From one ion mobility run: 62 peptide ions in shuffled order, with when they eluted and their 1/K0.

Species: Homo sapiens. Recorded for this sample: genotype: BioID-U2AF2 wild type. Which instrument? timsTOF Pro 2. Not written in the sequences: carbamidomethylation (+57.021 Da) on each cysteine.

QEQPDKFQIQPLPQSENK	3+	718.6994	55.0	0.905
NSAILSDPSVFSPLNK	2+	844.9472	78.5	1.072
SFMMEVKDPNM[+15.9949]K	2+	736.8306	47.7	1.049
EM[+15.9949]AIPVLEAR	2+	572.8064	59.2	0.923
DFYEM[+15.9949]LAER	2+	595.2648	61.9	0.959
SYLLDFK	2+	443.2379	66.2	0.808
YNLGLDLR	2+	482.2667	64.4	0.865
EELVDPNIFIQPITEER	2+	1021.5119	92.2	1.192
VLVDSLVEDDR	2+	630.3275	62.4	0.986
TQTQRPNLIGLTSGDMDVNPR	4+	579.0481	65.1	0.919
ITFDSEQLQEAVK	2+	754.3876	66.4	1.050
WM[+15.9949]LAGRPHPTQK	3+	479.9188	29.1	0.844
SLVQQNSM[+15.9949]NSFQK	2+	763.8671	36.9	1.031
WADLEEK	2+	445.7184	41.5	0.829
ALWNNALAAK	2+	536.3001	59.3	0.888
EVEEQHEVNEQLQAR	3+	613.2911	36.7	0.886
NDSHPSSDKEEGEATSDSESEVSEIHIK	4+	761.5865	44.1	1.004
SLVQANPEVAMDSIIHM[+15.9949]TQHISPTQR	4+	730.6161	80.8	0.984
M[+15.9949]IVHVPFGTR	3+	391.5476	52.0	0.780
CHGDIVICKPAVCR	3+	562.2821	37.7	0.888
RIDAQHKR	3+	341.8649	55.8	0.706
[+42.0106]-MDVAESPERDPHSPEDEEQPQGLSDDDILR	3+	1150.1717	72.7	1.110
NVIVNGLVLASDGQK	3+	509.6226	69.6	0.854
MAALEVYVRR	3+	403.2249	52.0	0.742
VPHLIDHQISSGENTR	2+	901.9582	38.9	1.144
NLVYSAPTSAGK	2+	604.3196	42.2	0.928
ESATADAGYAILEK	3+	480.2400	58.4	0.846
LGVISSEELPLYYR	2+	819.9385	81.6	1.092
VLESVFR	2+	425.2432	54.9	0.798
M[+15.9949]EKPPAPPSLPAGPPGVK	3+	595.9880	56.2	0.874
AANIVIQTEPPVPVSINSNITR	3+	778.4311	80.6	0.941
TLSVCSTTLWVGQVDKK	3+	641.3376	68.2	0.937
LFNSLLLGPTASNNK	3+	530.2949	76.2	0.865
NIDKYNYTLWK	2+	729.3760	58.2	1.031
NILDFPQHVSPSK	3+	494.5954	60.1	0.842
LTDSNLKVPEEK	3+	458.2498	39.7	0.829
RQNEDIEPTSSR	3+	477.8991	29.7	0.837
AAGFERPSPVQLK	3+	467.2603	46.9	0.770
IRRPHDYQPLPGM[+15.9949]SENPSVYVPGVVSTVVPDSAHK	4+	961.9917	69.4	1.092
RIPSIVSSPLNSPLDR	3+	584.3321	68.4	0.841
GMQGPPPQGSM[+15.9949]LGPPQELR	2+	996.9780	57.8	1.171
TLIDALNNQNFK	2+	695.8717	68.6	1.013
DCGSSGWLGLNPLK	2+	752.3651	83.0	1.018
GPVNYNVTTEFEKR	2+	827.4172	54.5	1.106
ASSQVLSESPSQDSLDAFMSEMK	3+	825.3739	86.6	1.036
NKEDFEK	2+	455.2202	46.0	0.826
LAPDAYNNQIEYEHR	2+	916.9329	45.7	1.173
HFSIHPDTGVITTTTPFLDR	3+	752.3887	73.0	0.946
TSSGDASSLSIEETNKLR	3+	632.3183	49.4	0.948
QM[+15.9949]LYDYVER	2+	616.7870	53.0	0.978
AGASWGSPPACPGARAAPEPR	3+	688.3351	54.4	0.962
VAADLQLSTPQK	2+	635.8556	50.2	0.953
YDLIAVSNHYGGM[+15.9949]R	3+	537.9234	55.0	0.865
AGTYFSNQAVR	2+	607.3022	41.1	0.911
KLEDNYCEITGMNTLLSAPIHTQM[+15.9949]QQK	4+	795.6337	74.9	1.052
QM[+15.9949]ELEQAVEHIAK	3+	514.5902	56.0	0.848
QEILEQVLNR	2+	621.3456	67.0	0.945
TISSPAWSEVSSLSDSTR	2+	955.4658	72.8	1.172
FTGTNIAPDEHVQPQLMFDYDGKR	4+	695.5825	70.6	0.958
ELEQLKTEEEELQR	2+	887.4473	56.2	1.174
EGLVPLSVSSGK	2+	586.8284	60.6	0.940
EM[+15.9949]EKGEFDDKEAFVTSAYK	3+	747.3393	52.6	0.960